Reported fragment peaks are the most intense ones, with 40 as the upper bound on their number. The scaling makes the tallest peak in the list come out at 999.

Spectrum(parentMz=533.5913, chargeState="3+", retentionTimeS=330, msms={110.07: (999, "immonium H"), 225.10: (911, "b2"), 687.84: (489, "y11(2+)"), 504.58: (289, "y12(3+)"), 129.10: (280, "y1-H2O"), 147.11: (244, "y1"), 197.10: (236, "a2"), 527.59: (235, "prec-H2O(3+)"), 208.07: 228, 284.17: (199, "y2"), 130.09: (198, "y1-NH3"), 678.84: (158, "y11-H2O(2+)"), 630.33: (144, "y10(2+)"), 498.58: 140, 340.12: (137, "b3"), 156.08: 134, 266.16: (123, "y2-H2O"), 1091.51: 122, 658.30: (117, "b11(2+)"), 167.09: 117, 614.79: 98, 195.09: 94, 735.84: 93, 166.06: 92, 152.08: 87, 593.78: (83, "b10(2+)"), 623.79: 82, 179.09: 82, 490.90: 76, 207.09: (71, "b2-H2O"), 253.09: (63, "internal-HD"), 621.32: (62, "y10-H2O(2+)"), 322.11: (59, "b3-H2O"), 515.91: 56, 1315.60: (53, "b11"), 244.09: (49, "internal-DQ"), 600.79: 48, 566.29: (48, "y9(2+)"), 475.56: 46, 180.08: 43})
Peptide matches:
1. SHDQAVRTYQEHK: probable, 90%
Modifications: none; Molecular formula: C67H103N23O23; Monoisotopic mass: 1597.7597 Da; Precursor mass error: -4.8 ppm; Matched intensity: 76%; Cleavages seen: 7 of 12; Taxon: Homo sapiens

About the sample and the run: The sample is from Homo sapiens. Experimental condition: method: Q Exactive, LC-MS/MS. Proteolytic enzyme: trypsin. Fragmentation by HCD.